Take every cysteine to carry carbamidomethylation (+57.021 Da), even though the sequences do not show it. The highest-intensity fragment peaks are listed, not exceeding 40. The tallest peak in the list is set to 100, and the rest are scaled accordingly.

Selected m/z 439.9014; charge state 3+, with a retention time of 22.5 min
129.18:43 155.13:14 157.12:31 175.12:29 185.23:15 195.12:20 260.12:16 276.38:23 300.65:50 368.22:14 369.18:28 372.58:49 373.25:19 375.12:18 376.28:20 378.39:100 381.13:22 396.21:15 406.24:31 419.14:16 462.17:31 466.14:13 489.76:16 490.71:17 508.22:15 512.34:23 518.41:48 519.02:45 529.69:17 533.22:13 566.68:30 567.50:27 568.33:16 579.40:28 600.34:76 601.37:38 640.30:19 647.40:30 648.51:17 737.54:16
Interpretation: GHEALAVAGHDIK
Match confidence: 99%
Modified residues: none; Error: -1.0 ppm; Explained intensity: 21%; Bond coverage: 7 of 12; Taxon: Methylorubrum extorquens; Observed mass: 1316.682 Da
What each peak is: y2 (260.12); y4 (512.34); y6 (640.30); y9(2+) (462.17); b2 (195.12); b5 (508.22); b6 (579.40); b11(2+) (529.69); y1-H2O (129.18); y3 or b8(2+) (375.12)

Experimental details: Sample from Methylorubrum extorquens PA1. Conditions of this sample: strain: PA1; material: bacterial cells; setting: in planta (Arabidopsis thaliana phyllosphere). Digestion protease: trypsin. Acquired on Orbitrap Fusion with HCD. Expect fragment mass errors of up to 0.5 m/z.